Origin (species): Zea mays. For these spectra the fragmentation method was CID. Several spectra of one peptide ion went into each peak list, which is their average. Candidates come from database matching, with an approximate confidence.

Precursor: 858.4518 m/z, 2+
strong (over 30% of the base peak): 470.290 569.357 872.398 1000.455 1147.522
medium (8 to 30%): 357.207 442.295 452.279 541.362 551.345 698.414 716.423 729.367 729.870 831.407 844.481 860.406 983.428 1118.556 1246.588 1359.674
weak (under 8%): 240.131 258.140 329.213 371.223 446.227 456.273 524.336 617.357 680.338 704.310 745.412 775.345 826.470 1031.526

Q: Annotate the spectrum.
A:
240.13	b3-H2O
258.14	b3
329.21	a4
357.21	b4
442.30	a5
446.23	y6
452.28	b5-H2O
470.29	b5
541.36	a6
551.35	b6-H2O
569.36	b6
680.34	y14++
698.41	b7-H2O
704.31	y8
716.42	b7
729.87	y15++
775.35	y9
826.47	b8-H2O
844.48	b8
872.40	y10
983.43	y11-NH3
1000.46	y11
1147.52	y12
1246.59	y13
1359.67	y14

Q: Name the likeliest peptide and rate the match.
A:
* GTVVLVFQPAEEGGGGAK 0.99